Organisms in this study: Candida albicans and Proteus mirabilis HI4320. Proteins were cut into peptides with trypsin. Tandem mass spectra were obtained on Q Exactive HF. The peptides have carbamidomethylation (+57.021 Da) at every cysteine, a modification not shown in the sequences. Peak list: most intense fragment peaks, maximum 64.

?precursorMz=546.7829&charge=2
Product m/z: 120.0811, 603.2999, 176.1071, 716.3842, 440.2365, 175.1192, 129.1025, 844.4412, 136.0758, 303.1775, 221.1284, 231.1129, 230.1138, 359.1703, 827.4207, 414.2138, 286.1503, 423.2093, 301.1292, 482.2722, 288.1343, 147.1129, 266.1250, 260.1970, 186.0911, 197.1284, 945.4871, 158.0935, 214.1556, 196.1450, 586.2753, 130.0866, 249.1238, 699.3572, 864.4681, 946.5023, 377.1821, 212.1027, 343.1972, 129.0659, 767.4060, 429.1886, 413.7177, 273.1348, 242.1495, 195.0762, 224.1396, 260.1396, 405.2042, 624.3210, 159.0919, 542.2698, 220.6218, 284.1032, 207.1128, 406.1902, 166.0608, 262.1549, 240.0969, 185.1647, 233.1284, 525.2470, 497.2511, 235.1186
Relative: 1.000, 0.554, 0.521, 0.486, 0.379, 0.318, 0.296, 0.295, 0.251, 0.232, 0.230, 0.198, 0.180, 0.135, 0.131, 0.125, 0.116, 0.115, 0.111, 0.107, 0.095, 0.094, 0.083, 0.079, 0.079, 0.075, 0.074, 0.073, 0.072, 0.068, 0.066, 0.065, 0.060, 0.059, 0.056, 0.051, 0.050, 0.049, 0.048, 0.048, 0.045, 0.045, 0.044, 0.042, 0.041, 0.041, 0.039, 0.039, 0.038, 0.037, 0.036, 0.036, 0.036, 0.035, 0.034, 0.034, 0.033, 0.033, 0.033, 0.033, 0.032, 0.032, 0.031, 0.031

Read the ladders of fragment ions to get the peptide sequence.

Precursor m/z 546.7829 at 2+ works out to 1091.551 Da neutral mass.

Reading from the C-terminal end, the y series starts at water plus a proton (19.018):
y1 175.1192: +156.1014 = R
y2 303.1775: +128.0583 = Q
y3 440.2365: +137.0590 = H
y4 603.2999: +163.0634 = Y
y5 716.3842: +113.0843 = L/I
y6 844.4412: +128.0570 = Q
y7 945.4871: +101.0459 = T
Subtracting the last y ion from MH+: 147.07 = F

b series, reading in from the N-terminus, initial value a proton (1.007):
b2 249.1238: +248.1165 = a gap that may be F + T (this step gives no order)
b3 377.1821: +128.0583 = Q

So the match is FTQLYHQR, and its mass works out to 1091.551 Da. The steps do not tell L from I, so the letters chosen there are not shown by the ladders.

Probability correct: 99%
Explained peaks:
175.1192	y1
303.1775	y2
440.2365	y3
603.2999	y4
716.3842	y5
844.4412	y6
945.4871	y7
249.1238	b2
377.1821	b3
158.0935	y1-NH3
286.1503	y2-NH3
423.2093	y3-NH3
586.2753	y4-NH3
699.3572	y5-NH3
827.4207	y6-NH3
414.2138	y6-NH3++
231.1129	b2-H2O
359.1703	b3-H2O
221.1284	a2
212.1027	internal-TQ-H2O
214.1556	internal-QL-CO
230.1138	internal-TQ
242.1495	internal-QL
266.1250	internal-HQ
273.1348	internal-YH-CO
301.1292	internal-YH
343.1972	internal-TQL
429.1886	internal-YHQ
542.2698	internal-QLYH
120.0811	imm(F)
136.0758	imm(Y)